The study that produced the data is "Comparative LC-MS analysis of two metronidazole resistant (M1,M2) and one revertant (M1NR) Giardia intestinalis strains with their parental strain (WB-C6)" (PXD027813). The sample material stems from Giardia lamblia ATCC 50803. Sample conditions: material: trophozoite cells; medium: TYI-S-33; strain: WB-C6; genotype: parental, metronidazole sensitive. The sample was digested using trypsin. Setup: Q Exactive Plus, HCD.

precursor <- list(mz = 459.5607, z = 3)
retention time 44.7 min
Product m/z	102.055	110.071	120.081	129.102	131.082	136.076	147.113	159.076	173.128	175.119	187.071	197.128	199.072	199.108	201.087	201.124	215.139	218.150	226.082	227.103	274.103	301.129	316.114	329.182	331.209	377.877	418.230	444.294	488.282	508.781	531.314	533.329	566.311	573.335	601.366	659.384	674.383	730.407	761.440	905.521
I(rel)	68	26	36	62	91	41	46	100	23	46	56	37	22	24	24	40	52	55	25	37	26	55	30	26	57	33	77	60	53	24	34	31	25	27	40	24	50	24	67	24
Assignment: YHSLETDLAEAK [0.90]
Modifications: none
Theoretical neutral mass: 1375.6620 Da
Species: Giardia intestinalis
Precursor neutral mass: 1375.660 Da
Residues the ladder does not order: Y1-H2, S3-D7, A9-E10
Peak labels: E immonium (102.055), H immonium (110.071), y1-H2O (129.102), Y immonium (136.076), y1 (147.113), y2-NH3 (201.124), y2 (218.150), b2 (301.129), y3-H2O (329.182), y4 (418.230), y5 (531.314)
Another precursor seems to contribute: DAEIAELR (2+, m/z 458.74): y1 (175.119), b2 (187.071), b3 (316.114), y4 (488.282), y5 (601.366), y6 (730.407)